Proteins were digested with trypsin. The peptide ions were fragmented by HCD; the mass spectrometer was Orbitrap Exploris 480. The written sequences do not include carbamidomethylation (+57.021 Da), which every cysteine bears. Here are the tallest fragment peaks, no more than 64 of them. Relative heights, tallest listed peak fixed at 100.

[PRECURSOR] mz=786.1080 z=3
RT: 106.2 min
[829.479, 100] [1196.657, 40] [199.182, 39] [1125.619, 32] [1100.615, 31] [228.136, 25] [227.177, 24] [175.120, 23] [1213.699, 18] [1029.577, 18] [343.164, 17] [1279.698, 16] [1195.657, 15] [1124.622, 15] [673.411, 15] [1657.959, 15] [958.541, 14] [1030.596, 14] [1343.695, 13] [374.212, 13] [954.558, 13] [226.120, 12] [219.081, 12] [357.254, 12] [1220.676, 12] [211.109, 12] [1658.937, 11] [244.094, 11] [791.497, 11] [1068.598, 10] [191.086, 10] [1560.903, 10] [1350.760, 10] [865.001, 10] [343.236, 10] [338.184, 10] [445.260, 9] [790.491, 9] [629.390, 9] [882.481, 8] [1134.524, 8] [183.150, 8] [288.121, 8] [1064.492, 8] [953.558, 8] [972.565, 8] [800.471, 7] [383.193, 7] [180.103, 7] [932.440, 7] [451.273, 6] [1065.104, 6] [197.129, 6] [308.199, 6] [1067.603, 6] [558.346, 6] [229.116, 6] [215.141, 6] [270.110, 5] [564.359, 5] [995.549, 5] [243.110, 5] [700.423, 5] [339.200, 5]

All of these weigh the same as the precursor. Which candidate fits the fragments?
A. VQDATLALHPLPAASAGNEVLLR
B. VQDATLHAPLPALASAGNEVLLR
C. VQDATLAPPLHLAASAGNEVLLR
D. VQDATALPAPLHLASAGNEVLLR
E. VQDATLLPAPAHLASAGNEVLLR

C = VQDATLAPPLHLAASAGNEVLLR. b and y ion matches: 12 for A, 11 for B, 14 for C, 12 for D and 11 for E.

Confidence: 99%
Peak labels: 175.120: y1+, 197.129: TL-H2O internal, 199.182: LL-CO internal, 211.109: b2-NH3+, 215.141: TL internal, 227.177: LL internal, 228.136: b2+, 243.110: AGN internal, 244.094: QD internal, 270.110: DAT-H2O internal, 288.121: DAT internal, 308.199: PPL internal, 343.164: b3+, 445.260: PPLH internal, 558.346: PPLHL internal, 800.471: y7+, 829.479: y16++, 865.001: y17++, 958.541: y9+, 1029.577: y10+, 1065.104: y21++, 1100.615: y11+, 1125.619: b11-H2O+, 1213.699: y12+, 1350.760: y13+, 1560.903: y15+, 1657.959: y16+
Probable second peptide in the scan: M[+15.9949]RDMPIATMAPGALSFYQPLK, 3+, precursor 785.40. Ions: 357.254: y3+, 882.481: y7+, 932.440: b8+, 1134.524: b10+, 1220.676: y11+